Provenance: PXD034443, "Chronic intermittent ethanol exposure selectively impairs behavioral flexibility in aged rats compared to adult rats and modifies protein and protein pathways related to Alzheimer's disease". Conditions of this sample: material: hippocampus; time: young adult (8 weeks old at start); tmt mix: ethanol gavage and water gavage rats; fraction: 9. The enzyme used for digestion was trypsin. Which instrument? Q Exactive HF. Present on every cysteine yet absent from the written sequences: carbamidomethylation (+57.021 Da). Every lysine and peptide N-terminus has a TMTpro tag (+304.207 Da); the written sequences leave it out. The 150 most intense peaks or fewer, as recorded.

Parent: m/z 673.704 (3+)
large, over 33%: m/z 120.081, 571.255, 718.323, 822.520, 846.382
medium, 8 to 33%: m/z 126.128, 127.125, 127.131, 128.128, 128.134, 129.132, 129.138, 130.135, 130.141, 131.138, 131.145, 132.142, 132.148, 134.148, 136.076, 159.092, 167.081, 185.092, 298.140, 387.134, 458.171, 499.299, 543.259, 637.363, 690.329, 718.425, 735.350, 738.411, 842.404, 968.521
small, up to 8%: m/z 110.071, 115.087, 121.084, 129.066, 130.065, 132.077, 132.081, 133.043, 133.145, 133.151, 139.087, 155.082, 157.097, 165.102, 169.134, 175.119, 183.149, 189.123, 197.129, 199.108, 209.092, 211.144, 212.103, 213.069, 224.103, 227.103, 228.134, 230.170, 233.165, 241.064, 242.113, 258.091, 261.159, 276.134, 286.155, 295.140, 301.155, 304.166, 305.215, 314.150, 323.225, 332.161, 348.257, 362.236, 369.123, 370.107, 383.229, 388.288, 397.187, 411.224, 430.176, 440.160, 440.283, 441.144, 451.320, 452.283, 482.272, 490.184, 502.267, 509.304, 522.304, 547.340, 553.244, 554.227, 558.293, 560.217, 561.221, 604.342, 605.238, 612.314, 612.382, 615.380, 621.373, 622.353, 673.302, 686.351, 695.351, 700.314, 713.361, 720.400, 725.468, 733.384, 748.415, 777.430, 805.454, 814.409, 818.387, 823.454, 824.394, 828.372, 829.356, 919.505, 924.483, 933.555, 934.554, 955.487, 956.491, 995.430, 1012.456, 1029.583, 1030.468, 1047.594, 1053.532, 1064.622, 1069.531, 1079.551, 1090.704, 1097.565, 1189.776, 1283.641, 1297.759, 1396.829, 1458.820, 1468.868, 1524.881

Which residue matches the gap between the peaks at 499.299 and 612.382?
Gap of 113.083 observed, consistent with residue mass 113.084 for leucine or isoleucine (L/I).

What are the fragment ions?
ion	m/z
y1	175.119
y4	499.299
y5	612.382
y6	725.468
y7	822.520
y9	1064.622
b1	452.283
b2	612.314
b3	713.361
b4	842.404
b5	955.487
b6	1069.531
y4-NH3	482.272
y8-NH3	933.555
y9-NH3	1047.594
b3-H2O	695.351
b4-H2O	824.394
a4	814.409
F immonium	120.081
C(cam) immonium	133.043
intact tag	305.215
reporter	126.128
reporter	127.125
reporter	127.131
reporter	128.128
reporter	128.134
reporter	129.132
reporter	129.138
reporter	130.135
reporter	130.141
reporter	131.138
reporter	131.145
reporter	132.142
reporter	132.148
reporter	133.145
reporter	133.151
reporter	134.148
F immonium iso1	121.084

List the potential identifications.
- FCTELNQPILPNIR	99%

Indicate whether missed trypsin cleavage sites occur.
It has none.

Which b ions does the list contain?
b1, b2, b3, b4, b5 and b6.

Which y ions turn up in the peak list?
y1, y4, y5, y6, y7 and y9.

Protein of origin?
Endonuclease/exonuclease/phosphatase family domain-containing protein 1 (Eepd1, Q5XI74), residues 311 to 324.